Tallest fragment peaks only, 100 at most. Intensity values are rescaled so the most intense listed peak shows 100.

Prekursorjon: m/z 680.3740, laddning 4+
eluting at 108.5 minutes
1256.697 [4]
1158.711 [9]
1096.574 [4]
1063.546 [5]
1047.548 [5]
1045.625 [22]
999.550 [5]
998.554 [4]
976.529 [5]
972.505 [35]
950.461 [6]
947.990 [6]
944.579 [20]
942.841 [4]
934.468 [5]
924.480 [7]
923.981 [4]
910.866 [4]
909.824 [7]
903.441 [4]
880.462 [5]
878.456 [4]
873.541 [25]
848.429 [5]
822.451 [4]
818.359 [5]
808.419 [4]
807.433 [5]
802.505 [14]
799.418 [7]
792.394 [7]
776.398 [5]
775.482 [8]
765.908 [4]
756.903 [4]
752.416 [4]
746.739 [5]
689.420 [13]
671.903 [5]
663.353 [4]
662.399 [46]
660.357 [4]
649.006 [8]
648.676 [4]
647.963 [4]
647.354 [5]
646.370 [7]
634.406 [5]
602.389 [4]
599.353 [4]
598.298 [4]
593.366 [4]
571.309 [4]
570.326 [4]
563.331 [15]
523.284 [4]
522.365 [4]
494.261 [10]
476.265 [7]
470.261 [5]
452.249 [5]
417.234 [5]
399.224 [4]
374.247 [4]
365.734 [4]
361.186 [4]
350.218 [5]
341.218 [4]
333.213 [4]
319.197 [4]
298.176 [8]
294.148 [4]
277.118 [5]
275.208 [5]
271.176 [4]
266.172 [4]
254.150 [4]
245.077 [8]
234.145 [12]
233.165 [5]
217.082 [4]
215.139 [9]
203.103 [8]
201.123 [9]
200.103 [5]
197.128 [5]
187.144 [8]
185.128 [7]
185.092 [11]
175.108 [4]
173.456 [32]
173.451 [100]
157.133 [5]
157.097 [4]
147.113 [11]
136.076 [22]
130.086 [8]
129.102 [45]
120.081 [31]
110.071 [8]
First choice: VLHVNVLPSFEEVEKYLEFIVSK, very high
Modifications: none
Elemental formula: C129H200N28O36
Precursor mass error: -0.4 ppm
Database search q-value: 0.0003
Protein: D-glutamate cyclase-like C-terminal domain-containing protein (SMUL_0453, A0AA86AK36)
Organism: Sulfurospirillum multivorans
What each peak is:
110.071,imm(H)
120.081,imm(F)
129.102,y1-H2O
130.086,y1-NH3
136.076,imm(Y)
147.113,y1
215.139,y4-NH3++
234.145,y2
298.176,int LPS
333.213,y3
350.218,b3
563.331,b5
593.366,y5
634.406,a6
648.676,y16+++
649.006,y16+++ iso1
662.399,b6
775.482,b7
880.462,y14++
923.981,y15++
924.480,y15++ iso1
972.505,y16++
998.554,y8
999.550,y8 iso1

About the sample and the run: The study's record names Sulfurospirillum multivorans and Sulfurospirillum cavolei NBRC 109482. Proteolysis: trypsin. Tandem mass spectra were obtained on Orbitrap Fusion by means of HCD fragmentation.